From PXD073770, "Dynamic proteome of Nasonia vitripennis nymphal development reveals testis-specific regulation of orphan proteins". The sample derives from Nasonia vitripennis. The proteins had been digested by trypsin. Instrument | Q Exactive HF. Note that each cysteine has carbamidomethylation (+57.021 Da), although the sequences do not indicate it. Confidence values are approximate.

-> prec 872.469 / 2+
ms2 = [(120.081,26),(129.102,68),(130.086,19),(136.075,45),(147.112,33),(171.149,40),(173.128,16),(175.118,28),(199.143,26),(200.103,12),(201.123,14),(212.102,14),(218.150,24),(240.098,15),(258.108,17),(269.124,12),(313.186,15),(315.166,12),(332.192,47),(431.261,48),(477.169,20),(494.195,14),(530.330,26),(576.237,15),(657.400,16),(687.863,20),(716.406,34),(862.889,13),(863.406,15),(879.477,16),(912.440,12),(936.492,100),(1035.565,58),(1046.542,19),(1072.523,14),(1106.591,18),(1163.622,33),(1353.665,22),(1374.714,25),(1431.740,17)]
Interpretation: VVNGPNGAVGYWVVNAK (fairly high)
Chemical formula: C80H122N22O22; Theoretical neutral mass: 1742.9104 Da; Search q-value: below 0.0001; Protein: Sterol carrier protein 2 (A0A7M7G887); Taxon: Nasonia vitripennis
Annotation: {"129.10": "y1-18", "130.09": "y1-17", "136.08": "Y immonium", "147.11": "y1", "171.15": "a2", "199.14": "b2", "201.12": "y2-17", "212.10": "internal PN", "218.15": "y2", "269.12": "internal NGP", "313.19": "b3", "315.17": "y3-17", "332.19": "y3", "431.26": "y4", "530.33": "y5", "687.86": "y13^2", "716.41": "y6", "879.48": "y7", "936.49": "y8", "1035.57": "y9", "1106.59": "y10", "1163.62": "y11", "1374.71": "y13", "1431.74": "y14"}